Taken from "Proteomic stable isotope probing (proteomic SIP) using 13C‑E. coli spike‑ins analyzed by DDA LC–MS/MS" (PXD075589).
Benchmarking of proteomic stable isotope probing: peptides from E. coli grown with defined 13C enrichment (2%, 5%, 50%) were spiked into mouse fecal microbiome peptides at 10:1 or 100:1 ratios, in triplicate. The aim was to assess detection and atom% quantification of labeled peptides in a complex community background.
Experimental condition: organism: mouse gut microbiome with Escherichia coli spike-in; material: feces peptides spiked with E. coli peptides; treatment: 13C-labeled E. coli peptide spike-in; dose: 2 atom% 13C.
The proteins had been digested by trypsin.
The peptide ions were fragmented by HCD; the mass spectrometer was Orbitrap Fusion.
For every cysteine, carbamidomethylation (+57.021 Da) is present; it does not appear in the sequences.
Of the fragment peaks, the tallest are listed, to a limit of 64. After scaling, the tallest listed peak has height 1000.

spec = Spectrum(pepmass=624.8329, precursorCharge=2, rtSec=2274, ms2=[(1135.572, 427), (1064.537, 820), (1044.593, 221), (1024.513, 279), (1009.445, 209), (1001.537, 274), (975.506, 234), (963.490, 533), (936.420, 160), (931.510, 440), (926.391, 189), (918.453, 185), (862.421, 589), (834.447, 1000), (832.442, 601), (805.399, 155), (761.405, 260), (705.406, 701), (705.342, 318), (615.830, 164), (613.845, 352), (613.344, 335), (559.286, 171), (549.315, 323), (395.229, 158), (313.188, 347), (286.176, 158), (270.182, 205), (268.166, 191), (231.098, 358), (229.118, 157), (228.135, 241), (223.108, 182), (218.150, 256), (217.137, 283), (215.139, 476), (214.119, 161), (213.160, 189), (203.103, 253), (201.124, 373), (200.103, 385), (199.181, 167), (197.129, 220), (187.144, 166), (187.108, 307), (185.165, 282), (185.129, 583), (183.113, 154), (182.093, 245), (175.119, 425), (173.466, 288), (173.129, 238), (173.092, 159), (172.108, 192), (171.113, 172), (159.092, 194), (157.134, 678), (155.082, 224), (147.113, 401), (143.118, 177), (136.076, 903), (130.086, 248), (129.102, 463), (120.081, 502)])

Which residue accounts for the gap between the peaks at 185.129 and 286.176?
The interval measures 101.047 and matches threonine (T), residue mass 101.048.

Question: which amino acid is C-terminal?
Arginine, R.

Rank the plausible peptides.
- IATEEGVNFIR [almost certain]

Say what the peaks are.
175.119	y1
549.315	y4
705.406	y6
834.447	y7
963.490	y8
1064.537	y9
1135.572	y10
185.129	b2
286.176	b3
559.286	y10-18^2
268.166	b3-18
157.134	a2
615.830	parent-18^2
120.081	immonium F

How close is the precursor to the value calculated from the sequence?
A theoretical m/z of 624.8328 puts the error at +0.2 ppm.

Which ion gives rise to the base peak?
The peak at m/z 834.447 is the ion y7, which here means the last 7 residues (EGVNFIR), charge 1+.

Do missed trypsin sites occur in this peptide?
No, none.

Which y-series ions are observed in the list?
y1, y4, y6, y7, y8, y9 and y10.